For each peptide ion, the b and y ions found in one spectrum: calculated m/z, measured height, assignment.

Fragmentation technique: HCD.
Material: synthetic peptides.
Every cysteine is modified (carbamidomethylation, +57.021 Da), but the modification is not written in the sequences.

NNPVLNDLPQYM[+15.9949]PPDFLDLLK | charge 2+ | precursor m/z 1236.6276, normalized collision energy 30
* productMz: 147.113, rel: 2, label: y1
* productMz: 229.093, rel: 16, label: b2
* productMz: 260.197, rel: 3, label: y2
* productMz: 326.146, rel: 19, label: b3
* productMz: 425.214, rel: 19, label: b4
* productMz: 488.308, rel: 7, label: y4
* productMz: 538.298, rel: 14, label: b5
* productMz: 601.392, rel: 3, label: y5
* productMz: 748.460, rel: 11, label: y6
* productMz: 767.368, rel: 12, label: b7
* productMz: 796.905, rel: 8, label: y13^2
* productMz: 880.452, rel: 13, label: b8
* productMz: 1057.593, rel: 100, label: y9
* productMz: 1122.585, rel: 4, label: y19^2
* productMz: 1204.628, rel: 17, label: y10
* productMz: 1592.803, rel: 48, label: y13

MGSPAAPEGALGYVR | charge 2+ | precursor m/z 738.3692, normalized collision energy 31
* productMz: 175.119, rel: 4, label: y1
* productMz: 189.069, rel: 2, label: b2
* productMz: 274.187, rel: 1, label: y2
* productMz: 276.101, rel: 5, label: b3
* productMz: 373.154, rel: 1, label: b4
* productMz: 437.251, rel: 1, label: y3
* productMz: 444.191, rel: 3, label: b5
* productMz: 481.259, rel: 11, label: y9^2
* productMz: 494.272, rel: 5, label: y4
* productMz: 515.228, rel: 6, label: b6
* productMz: 516.777, rel: 6, label: y10^2
* productMz: 600.822, rel: 15, label: y12^2
* productMz: 607.356, rel: 4, label: y5
* productMz: 644.338, rel: 2, label: y13^2
* productMz: 678.393, rel: 2, label: y6
* productMz: 735.415, rel: 8, label: y7
* productMz: 864.457, rel: 5, label: y8
* productMz: 961.510, rel: 100, label: y9
* productMz: 1032.547, rel: 18, label: y10
* productMz: 1103.584, rel: 8, label: y11
* productMz: 1200.637, rel: 6, label: y12
* productMz: 1344.691, rel: 1, label: y14

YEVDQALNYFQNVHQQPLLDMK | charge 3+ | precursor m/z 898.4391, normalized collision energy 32
* productMz: 147.113, rel: 29, label: y1
* productMz: 278.153, rel: 34, label: y2
* productMz: 293.113, rel: 100, label: b2
* productMz: 393.180, rel: 14, label: y3
* productMz: 716.401, rel: 47, label: y6
* productMz: 799.411, rel: 32, label: y13^2
* productMz: 880.943, rel: 23, label: y14^2
* productMz: 937.965, rel: 27, label: y15^2
* productMz: 994.507, rel: 11, label: y16^2
* productMz: 1030.025, rel: 10, label: y17^2
* productMz: 1109.577, rel: 27, label: y9
* productMz: 1151.568, rel: 20, label: y19^2
* productMz: 1322.688, rel: 24, label: y11

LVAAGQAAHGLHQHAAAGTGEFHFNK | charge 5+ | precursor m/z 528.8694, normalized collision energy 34
* productMz: 147.113, rel: 61, label: y1
* productMz: 213.160, rel: 100, label: b2
* productMz: 261.156, rel: 36, label: y2
* productMz: 273.145, rel: 11, label: y4^2
* productMz: 284.197, rel: 19, label: b3
* productMz: 346.679, rel: 34, label: y5^2
* productMz: 408.224, rel: 42, label: y3
* productMz: 411.201, rel: 10, label: y6^2
* productMz: 462.890, rel: 17, label: y13^3
* productMz: 518.746, rel: 13, label: y9^2
* productMz: 545.283, rel: 50, label: y4
* productMz: 554.265, rel: 41, label: y10^2
* productMz: 653.650, rel: 17, label: y18^3
* productMz: 677.330, rel: 13, label: y19^3
* productMz: 692.352, rel: 34, label: y5
* productMz: 693.831, rel: 16, label: y13^2
* productMz: 701.009, rel: 17, label: y20^3
* productMz: 762.702, rel: 19, label: y22^3
* productMz: 786.381, rel: 28, label: y23^3
* productMz: 878.416, rel: 27, label: y7
* productMz: 911.443, rel: 15, label: y17^2
* productMz: 1036.485, rel: 26, label: y9
* productMz: 1107.522, rel: 21, label: y10
* productMz: 1178.559, rel: 22, label: y11

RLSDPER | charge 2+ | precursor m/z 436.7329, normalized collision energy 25
* productMz: 175.119, rel: 37, label: y1
* productMz: 304.162, rel: 100, label: y2
* productMz: 472.251, rel: 1, label: b4
* productMz: 569.304, rel: 98, label: b5
* productMz: 698.347, rel: 32, label: b6
* productMz: 716.357, rel: 6, label: y6

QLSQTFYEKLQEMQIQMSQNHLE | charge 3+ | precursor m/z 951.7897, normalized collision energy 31
* productMz: 242.150, rel: 86, label: b2
* productMz: 261.145, rel: 4, label: y2
* productMz: 329.182, rel: 35, label: b3
* productMz: 398.203, rel: 42, label: y3
* productMz: 457.241, rel: 6, label: b4
* productMz: 512.246, rel: 32, label: y4
* productMz: 558.288, rel: 6, label: b5
* productMz: 619.824, rel: 4, label: b10^2
* productMz: 640.305, rel: 17, label: y5
* productMz: 705.357, rel: 15, label: b6
* productMz: 727.337, rel: 100, label: y6
* productMz: 813.895, rel: 16, label: b13^2
* productMz: 858.377, rel: 99, label: y7
* productMz: 877.925, rel: 11, label: b14^2
* productMz: 928.953, rel: 15, label: y15^2
* productMz: 934.467, rel: 24, label: b15^2
* productMz: 986.436, rel: 78, label: y8
* productMz: 993.475, rel: 12, label: y16^2
* productMz: 998.496, rel: 5, label: b16^2
* productMz: 1075.006, rel: 15, label: y17^2
* productMz: 1099.520, rel: 76, label: y9
* productMz: 1107.532, rel: 7, label: b18^2
* productMz: 1125.557, rel: 12, label: b9
* productMz: 1148.541, rel: 15, label: y18^2
* productMz: 1199.064, rel: 15, label: y19^2
* productMz: 1227.579, rel: 26, label: y10
* productMz: 1228.583, rel: 18, label: b20^2
* productMz: 1306.610, rel: 25, label: y21^2
* productMz: 1358.619, rel: 21, label: y11
* productMz: 1487.662, rel: 13, label: y12

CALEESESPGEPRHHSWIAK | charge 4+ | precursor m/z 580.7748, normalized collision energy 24
* productMz: 147.113, rel: 4, label: y1
* productMz: 232.075, rel: 9, label: b2
* productMz: 345.159, rel: 12, label: b3
* productMz: 472.249, rel: 57, label: y12^3
* productMz: 474.202, rel: 6, label: b4
* productMz: 501.260, rel: 24, label: y13^3
* productMz: 527.232, rel: 4, label: b14^3
* productMz: 566.312, rel: 16, label: y9^2
* productMz: 573.285, rel: 8, label: y15^3
* productMz: 603.244, rel: 11, label: b5
* productMz: 616.299, rel: 4, label: y16^3
* productMz: 659.344, rel: 16, label: y11^2
* productMz: 690.276, rel: 6, label: b6
* productMz: 697.008, rel: 8, label: y18^3
* productMz: 707.871, rel: 100, label: y12^2
* productMz: 751.387, rel: 40, label: y13^2
* productMz: 815.908, rel: 11, label: y14^2
* productMz: 819.319, rel: 11, label: b7
* productMz: 859.424, rel: 5, label: y15^2
* productMz: 923.945, rel: 6, label: y16^2

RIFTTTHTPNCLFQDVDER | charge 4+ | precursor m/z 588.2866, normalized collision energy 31
* productMz: 175.119, rel: 30, label: y1
* productMz: 304.162, rel: 37, label: y2
* productMz: 390.540, rel: 4, label: b10^3
* productMz: 417.261, rel: 3, label: b3
* productMz: 419.188, rel: 28, label: y3
* productMz: 443.884, rel: 16, label: b11^3
* productMz: 479.759, rel: 12, label: b8^2
* productMz: 518.257, rel: 31, label: y4
* productMz: 585.307, rel: 56, label: b10^2
* productMz: 633.284, rel: 86, label: y5
* productMz: 665.322, rel: 100, label: b11^2
* productMz: 721.864, rel: 31, label: b12^2
* productMz: 761.342, rel: 58, label: y6
* productMz: 795.398, rel: 7, label: b13^2
* productMz: 857.463, rel: 12, label: b7
* productMz: 908.411, rel: 42, label: y7
* productMz: 958.510, rel: 35, label: b8

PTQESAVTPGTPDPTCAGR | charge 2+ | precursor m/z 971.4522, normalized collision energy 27
* productMz: 175.119, rel: 1, label: y1
* productMz: 199.108, rel: 1, label: b2
* productMz: 232.140, rel: 2, label: y2
* productMz: 303.178, rel: 2, label: y3
* productMz: 327.166, rel: 12, label: b3
* productMz: 456.209, rel: 20, label: b4
* productMz: 543.241, rel: 9, label: b5
* productMz: 614.278, rel: 18, label: b6
* productMz: 615.283, rel: 4, label: y12^2
* productMz: 661.309, rel: 32, label: y6
* productMz: 713.346, rel: 26, label: b7
* productMz: 814.394, rel: 32, label: b8
* productMz: 872.402, rel: 2, label: y17^2
* productMz: 873.388, rel: 25, label: y8
* productMz: 911.447, rel: 2, label: b9
* productMz: 968.468, rel: 2, label: b10
* productMz: 974.436, rel: 3, label: y9
* productMz: 1031.458, rel: 6, label: y10
* productMz: 1069.516, rel: 4, label: b11
* productMz: 1128.510, rel: 100, label: y11
* productMz: 1229.558, rel: 52, label: y12
* productMz: 1281.596, rel: 3, label: b13
* productMz: 1328.626, rel: 20, label: y13
* productMz: 1399.663, rel: 9, label: y14
* productMz: 1486.695, rel: 10, label: y15
* productMz: 1615.738, rel: 4, label: y16

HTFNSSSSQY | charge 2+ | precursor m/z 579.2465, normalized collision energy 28
* productMz: 182.081, rel: 100, label: y1
* productMz: 239.114, rel: 19, label: b2
* productMz: 310.140, rel: 29, label: y2
* productMz: 337.648, rel: 16, label: b6^2
* productMz: 381.164, rel: 7, label: b7^2
* productMz: 386.182, rel: 6, label: b3
* productMz: 397.172, rel: 10, label: y3
* productMz: 424.680, rel: 6, label: b8^2
* productMz: 484.204, rel: 4, label: y4
* productMz: 500.225, rel: 19, label: b4
* productMz: 587.257, rel: 34, label: b5
* productMz: 658.268, rel: 3, label: y6
* productMz: 674.289, rel: 45, label: b6
* productMz: 761.321, rel: 67, label: b7
* productMz: 848.353, rel: 47, label: b8
* productMz: 976.412, rel: 71, label: b9

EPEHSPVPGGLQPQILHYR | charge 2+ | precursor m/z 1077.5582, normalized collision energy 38
* productMz: 175.119, rel: 39, label: y1
* productMz: 227.103, rel: 8, label: b2
* productMz: 338.182, rel: 15, label: y2
* productMz: 493.204, rel: 12, label: b4
* productMz: 580.236, rel: 34, label: b5
* productMz: 588.325, rel: 29, label: y4
* productMz: 689.883, rel: 8, label: y12^2
* productMz: 701.409, rel: 10, label: y5
* productMz: 926.521, rel: 85, label: y7
* productMz: 1054.579, rel: 11, label: y8
* productMz: 1224.685, rel: 11, label: y10
* productMz: 1281.706, rel: 9, label: y11
* productMz: 1378.759, rel: 100, label: y12
* productMz: 1574.880, rel: 35, label: y14

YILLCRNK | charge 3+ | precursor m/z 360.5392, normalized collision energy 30
* productMz: 147.113, rel: 9, label: y1
* productMz: 261.156, rel: 4, label: y2
* productMz: 277.155, rel: 6, label: b2
* productMz: 289.147, rel: 11, label: y4^2
* productMz: 345.689, rel: 49, label: y5^2
* productMz: 390.239, rel: 1, label: b3
* productMz: 402.231, rel: 59, label: y6^2
* productMz: 417.257, rel: 8, label: y3
* productMz: 458.773, rel: 10, label: y7^2
* productMz: 577.287, rel: 100, label: y4
* productMz: 690.372, rel: 90, label: y5
* productMz: 803.456, rel: 19, label: y6